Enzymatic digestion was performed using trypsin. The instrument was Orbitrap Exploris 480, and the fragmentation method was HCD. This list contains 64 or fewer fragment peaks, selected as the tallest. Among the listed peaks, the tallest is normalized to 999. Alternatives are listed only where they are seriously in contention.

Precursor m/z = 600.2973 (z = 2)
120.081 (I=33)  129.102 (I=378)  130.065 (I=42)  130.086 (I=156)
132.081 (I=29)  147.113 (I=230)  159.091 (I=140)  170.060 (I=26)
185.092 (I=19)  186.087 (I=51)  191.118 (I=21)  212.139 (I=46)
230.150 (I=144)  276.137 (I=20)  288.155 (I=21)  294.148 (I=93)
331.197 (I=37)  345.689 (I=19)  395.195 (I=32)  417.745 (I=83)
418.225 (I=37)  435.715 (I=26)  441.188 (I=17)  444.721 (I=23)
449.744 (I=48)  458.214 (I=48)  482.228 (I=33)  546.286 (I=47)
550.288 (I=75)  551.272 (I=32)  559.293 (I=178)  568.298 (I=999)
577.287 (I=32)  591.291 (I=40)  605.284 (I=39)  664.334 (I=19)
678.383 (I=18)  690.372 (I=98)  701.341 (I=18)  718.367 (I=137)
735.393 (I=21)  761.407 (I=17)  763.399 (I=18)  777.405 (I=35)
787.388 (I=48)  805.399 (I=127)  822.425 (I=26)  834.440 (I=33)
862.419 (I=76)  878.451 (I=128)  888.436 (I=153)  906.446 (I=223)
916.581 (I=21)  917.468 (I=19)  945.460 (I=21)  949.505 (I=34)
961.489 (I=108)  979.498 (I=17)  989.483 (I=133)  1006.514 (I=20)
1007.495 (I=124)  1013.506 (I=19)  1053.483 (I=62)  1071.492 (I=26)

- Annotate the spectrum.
  147.113 -> y1 +K; 294.148 -> y2 +M[Oxidation]; 395.195 -> y3 +T; 482.228 -> y4 +S; 449.744 -> y7++ +RFL; 1013.506 -> y8 +D; 458.214 -> b3 +WDR; 605.284 -> b4 +F; 718.367 -> b5 +L; 805.399 -> b6 +S; 906.446 -> b7 +T; 1053.483 -> b8 +M[Oxidation]; 129.102 -> y1-H2O; 130.086 -> y1-NH3; 230.150 -> y2-CH4SO; 276.137 -> y2-H2O; 331.197 -> y3-CH4SO; 678.383 -> y6-CH4SO; 417.745 -> y7-CH4SO++; 949.505 -> y8-CH4SO; 441.188 -> b3-NH3; 701.341 -> b5-NH3; 787.388 -> b6-H2O; 888.436 -> b7-H2O; 444.721 -> b7-H2O++; 989.483 -> b8-CH4SO; 577.287 -> a4; 690.372 -> a5; 777.405 -> a6; 878.451 -> a7; 568.298 -> parent-CH4SO++; 591.291 -> parent-H2O++; 120.081 -> immonium F; 159.091 -> immonium W

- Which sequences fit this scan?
    WDRFLSTM[Oxidation]K [0.99]